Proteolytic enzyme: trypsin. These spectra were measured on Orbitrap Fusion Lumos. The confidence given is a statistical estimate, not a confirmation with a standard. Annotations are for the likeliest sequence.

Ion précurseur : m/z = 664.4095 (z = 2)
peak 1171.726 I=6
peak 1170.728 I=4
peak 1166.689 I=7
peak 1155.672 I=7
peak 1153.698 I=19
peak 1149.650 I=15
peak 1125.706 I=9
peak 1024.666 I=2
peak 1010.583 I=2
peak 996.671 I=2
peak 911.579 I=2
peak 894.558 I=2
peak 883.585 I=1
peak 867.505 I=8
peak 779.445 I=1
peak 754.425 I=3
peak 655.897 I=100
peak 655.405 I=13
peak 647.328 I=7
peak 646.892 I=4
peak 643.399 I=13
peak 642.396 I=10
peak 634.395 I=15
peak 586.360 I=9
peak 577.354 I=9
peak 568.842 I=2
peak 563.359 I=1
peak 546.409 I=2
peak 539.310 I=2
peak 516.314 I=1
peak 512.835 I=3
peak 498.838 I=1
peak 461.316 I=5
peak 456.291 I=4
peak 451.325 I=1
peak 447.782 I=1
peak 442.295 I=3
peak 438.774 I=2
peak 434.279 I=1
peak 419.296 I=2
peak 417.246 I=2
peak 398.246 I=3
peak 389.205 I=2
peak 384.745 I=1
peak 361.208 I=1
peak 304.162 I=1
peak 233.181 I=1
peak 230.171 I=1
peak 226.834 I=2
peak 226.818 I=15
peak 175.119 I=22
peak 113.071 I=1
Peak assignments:
175.119: y1 +R
304.162: y2 +E
417.246: y3 +L
516.314: y4 +V
754.425: y6 +HT
867.505: y7 +L
461.316: b1 +[+304.2071]-R
911.579: b5
456.291: b5++
1024.666: b6 +L
512.835: b6++
1153.698: b7 +E
577.354: b7++
398.246: b4-NH3++
447.782: b5-NH3++
568.842: b7-NH3++
546.409: a2
883.585: a5
996.671: a6
1125.706: a7
655.405: precursor-H2O++
655.897: precursor-NH3++
Potential peptides:
#1 [+304.2071]-RLHTVLER [99%]
Modified residues: a TMTpro tag on the N-terminus
Chemical formula: C52[13C]7H103N17[15N]2O15
Monoisotopic mass: 1326.8057 Da
Precursor error: -0.9 ppm
Bonds covered: 6 of 7
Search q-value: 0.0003